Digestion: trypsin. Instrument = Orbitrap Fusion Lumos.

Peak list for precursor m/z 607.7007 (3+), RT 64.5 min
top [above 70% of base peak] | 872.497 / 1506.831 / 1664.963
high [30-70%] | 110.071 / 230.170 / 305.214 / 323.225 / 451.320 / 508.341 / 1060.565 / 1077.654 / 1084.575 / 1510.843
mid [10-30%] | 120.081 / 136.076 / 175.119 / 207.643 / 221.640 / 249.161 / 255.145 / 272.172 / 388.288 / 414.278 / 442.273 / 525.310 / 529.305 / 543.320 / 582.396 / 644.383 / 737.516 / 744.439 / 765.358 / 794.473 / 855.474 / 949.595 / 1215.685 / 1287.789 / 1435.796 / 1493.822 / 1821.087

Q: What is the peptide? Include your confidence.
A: [TMTpro]-K[TMTpro]PDQPLYVPR (confidence 99%)

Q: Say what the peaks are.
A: 136.08: Y immonium; 175.12: y1; 255.15: y2-17; 272.17: y2; 305.21: tag ion; 737.52: b1; 744.44: y6; 855.47: y7-17; 872.50: y7; 949.60: b3; 1077.65: b4; 1084.58: y9; 1287.79: b6; 1821.09: parent

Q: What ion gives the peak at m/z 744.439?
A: The peak at m/z 744.439 is assigned to y6, which represents the last 6 residues (PLYVPR), charge 1+.

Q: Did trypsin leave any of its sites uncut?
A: Zero missed sites.

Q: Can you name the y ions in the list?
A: y1, y2, y6, y7 and y9.

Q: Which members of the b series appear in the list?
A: b1, b3, b4 and b6.